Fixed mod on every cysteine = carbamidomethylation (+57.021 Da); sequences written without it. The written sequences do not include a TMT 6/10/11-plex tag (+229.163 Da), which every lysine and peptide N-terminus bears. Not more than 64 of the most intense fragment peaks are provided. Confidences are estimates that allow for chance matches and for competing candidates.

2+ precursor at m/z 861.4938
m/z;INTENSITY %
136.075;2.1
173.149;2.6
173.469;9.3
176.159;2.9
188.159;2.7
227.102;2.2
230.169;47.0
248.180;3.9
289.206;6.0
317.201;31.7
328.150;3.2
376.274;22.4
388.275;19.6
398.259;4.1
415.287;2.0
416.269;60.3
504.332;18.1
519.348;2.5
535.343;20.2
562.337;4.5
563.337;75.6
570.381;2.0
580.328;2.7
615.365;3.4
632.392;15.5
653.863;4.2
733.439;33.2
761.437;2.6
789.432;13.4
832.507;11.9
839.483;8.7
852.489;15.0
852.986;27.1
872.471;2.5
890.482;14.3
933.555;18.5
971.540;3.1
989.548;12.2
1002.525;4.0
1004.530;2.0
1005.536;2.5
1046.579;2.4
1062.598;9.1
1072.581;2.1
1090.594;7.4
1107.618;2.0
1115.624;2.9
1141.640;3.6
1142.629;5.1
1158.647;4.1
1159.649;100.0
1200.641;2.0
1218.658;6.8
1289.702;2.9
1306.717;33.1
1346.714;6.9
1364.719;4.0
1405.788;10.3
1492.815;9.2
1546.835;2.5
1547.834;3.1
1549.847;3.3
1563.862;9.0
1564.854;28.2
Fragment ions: {"227.102": "int PE", "230.169": "tag ion", "289.206": "a1+", "317.201": "b1+", "328.150": "int PET", "376.274": "y1+", "388.275": "a2+", "398.259": "b2-H2O+", "416.269": "b2+", "504.332": "y2+", "535.343": "a3+", "563.337": "b3+", "580.328": "y8++", "615.365": "y3-NH3+", "632.392": "y3+", "653.863": "y9++", "733.439": "y4+", "761.437": "a5+", "789.432": "b5+", "832.507": "y5+", "852.489": "prec-H2O++", "852.986": "prec-NH3++", "872.471": "b6-H2O+", "890.482": "b6+", "933.555": "y6+", "971.540": "b7-H2O+", "989.548": "b7+", "1062.598": "y7+", "1072.581": "b8-H2O+", "1090.594": "b8+", "1141.640": "y8-H2O+", "1142.629": "y8-NH3+", "1159.649": "y8+", "1200.641": "b9-H2O+", "1218.658": "b9+", "1289.702": "y9-NH3+", "1306.717": "y9+", "1346.714": "b10+", "1405.788": "y10+"}
Possible sequences:
1. SVFPETVTQQK (0.99)
PTMs: only the fixed ones | Protein match: Peptide hydrolase (CTHT_0036100, G0S799) | Organism: Chaetomium thermophilum | Observed mass: 1720.973 Da | Residues whose order the peaks leave open: none

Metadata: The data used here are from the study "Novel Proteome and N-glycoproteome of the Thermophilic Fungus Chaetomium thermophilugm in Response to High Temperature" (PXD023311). Species of origin: Thermochaetoides thermophila. Protein digestion was performed with trypsin. These are HCD spectra acquired on Q Exactive Plus.